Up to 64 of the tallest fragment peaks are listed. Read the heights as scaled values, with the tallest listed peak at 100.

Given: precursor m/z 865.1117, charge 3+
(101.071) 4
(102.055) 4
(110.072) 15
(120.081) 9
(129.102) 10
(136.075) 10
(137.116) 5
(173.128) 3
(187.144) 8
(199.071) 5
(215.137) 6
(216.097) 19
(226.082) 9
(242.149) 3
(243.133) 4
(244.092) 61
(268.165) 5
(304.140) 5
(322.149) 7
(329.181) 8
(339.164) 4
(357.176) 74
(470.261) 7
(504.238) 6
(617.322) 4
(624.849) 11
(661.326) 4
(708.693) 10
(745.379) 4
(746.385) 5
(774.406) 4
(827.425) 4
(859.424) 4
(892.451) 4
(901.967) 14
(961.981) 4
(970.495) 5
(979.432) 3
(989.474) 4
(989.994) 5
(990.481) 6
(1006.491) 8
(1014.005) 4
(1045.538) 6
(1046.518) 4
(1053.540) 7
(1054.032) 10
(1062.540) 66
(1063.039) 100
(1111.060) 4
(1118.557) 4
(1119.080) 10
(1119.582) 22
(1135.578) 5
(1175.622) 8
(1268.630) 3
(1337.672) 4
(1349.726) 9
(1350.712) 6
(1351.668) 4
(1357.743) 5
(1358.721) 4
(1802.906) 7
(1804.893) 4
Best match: NELLPSHPLELSEKNFQLNQDK (confident, 99%)
PTMs: none; Molecular formula: C114H181N31O38; Mass error: -2.0 ppm; Bonds covered: 11 of 21; Source protein: Proteasome maturation protein (POMP, Q9Y244); Protein positions: 40-61; Taxon: Homo sapiens; Precursor neutral mass: 2592.313 Da
Annotation:
ion	m/z
y_4	504.238
y_5	617.322
y_6	745.379
y_7	892.451
y_8	1006.491
y_15	1802.906
y_15++	901.967
y_16++	970.495
y_17++	1014.005
y_18++	1062.540
y_19++	1119.080
y_19+++	746.385
y_20++	1175.622
b_2	244.092
b_3	357.176
b_4	470.261
b_18++	1045.538
y_1-H2O	129.102
y_8-NH3	989.474
y_16-NH3++	961.981
y_18-H2O++	1053.540
y_18-NH3++	1054.032
b_2-H2O	226.082
b_3-H2O	339.164
a_2	216.097
a_3	329.181
precursor-NH3+++	859.424
internal EL-CO	215.137
internal QL	242.149
internal EL	243.133
internal PSH-H2O	304.140
internal PSH	322.149
internal PSHPLE	661.326
imm. Q	101.071
imm. E	102.055
imm. H	110.072
imm. F	120.081
y_18++ isotope	1063.039
y_19++ isotope	1119.582

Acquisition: Sampled organism(s): Homo sapiens. Conditions of this sample: extract: whole proteome; method: triplex SILAC (light/medium/heavy), basic reversed-phase fractionation, Q Exactive; silac mix: light lenalidomide 1 uM, medium lenalidomide 10 uM, heavy DMSO; fraction: 11. Proteolysis: trypsin. Fragmentation mode: HCD.